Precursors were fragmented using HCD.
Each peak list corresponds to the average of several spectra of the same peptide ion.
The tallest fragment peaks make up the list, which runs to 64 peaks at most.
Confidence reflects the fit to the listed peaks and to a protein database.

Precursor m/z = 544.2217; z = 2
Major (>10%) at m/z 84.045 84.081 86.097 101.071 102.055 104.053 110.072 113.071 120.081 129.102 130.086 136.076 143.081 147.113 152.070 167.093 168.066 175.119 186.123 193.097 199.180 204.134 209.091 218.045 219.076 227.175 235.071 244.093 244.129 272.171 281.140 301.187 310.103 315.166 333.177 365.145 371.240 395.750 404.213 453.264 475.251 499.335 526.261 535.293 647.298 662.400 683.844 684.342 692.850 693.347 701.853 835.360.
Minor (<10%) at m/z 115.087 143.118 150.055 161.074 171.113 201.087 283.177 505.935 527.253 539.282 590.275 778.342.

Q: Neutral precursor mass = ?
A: In daltons, 1086.429, from (m/z − 1.00728) × 2.

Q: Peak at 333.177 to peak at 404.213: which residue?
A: Gap of 71.036 observed, consistent with residue mass 71.037 for alanine (A).

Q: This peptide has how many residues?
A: Residues: 11.

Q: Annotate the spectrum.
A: 147.113 [y1+], 204.134 [y2+], 333.177 [y3+], 404.213 [y4+], 475.251 [y5+], 590.275 [y6+], 647.298 [y7+], 778.342 [y8+], 835.360 [y9+], 310.103 [b3+], 129.102 [y1-H2O+], 130.086 [y1-NH3+], 186.123 [y2-H2O+], 315.166 [y3-H2O+], 235.071 [b2-H2O+], 244.093 [internal-GDA], 84.045 [Imm-E-H2O], 84.081 [Imm-K-NH3], 102.055 [Imm-E], 104.053 [Imm-M], 136.076 [Imm-Y]

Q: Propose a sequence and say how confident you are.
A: GY[Dioxidation]GMGDAAEGK - 99%